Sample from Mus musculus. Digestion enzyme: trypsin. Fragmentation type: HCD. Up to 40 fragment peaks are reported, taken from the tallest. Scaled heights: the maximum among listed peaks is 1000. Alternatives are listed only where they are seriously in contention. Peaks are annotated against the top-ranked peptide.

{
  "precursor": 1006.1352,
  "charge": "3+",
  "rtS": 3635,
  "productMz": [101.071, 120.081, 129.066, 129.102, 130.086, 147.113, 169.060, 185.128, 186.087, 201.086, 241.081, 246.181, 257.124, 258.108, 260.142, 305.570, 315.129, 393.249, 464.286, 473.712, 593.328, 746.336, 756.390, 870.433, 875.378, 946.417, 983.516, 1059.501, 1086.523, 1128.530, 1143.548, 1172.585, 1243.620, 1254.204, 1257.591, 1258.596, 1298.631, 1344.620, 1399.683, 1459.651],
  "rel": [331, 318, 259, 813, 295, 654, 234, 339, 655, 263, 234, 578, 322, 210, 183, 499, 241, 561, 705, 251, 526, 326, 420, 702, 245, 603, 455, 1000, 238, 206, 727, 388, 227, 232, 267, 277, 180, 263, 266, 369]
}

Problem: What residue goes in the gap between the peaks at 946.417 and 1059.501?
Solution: The match is leucine or isoleucine (L/I): gap 113.084, residue mass 113.084.

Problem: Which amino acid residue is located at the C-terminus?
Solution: Lysine (K).

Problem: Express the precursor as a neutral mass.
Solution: 3015.384 Da. Working: subtract the proton mass 1.00728 from the m/z, then multiply by 3.

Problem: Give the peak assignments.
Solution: y(1) +K 147.11, y(2) +V 246.18, y(3) +F 393.25, y(4) +A 464.29, y(5) +E 593.33, y(6) +Y 756.39, y(7) +N 870.43, y(8) +I 983.52, y(9) +C 1086.52, y(10) +G 1143.55, y(11) +N 1257.59, y(12) +S 1344.62, y(13) +D 1459.65, b(2) +MK 260.14, b(6) 746.34, b(7) +E 875.38, b(8) +A 946.42, b(8) 2+ 473.71, b(9) +L 1059.50, b(10) +L 1172.59, b(11) +A 1243.62, y(1)-H2O 129.10, y(1)-NH3 130.09, b(5)-H2O 2+ 315.13, AG internal 129.07, AL internal 185.13, GQ internal 186.09, EA internal 201.09, AGQ internal 257.12, QE internal 258.11, imm Q 101.07, imm F 120.08, y(11) isotope 1258.60

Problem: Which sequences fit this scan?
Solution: MKEEEVEALLAGQEDSNGCINYEAFVK
Estimated probability: 99%
Also possible: none found

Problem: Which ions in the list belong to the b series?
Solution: b2, b6, b7, b8, b9, b10 and b11.

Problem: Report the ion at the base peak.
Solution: Peak m/z 1059.501 -> b(9): the first 9 residues (MKEEEVEAL), charge 1+.

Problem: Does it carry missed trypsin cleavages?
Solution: Uncut after K2; total 1.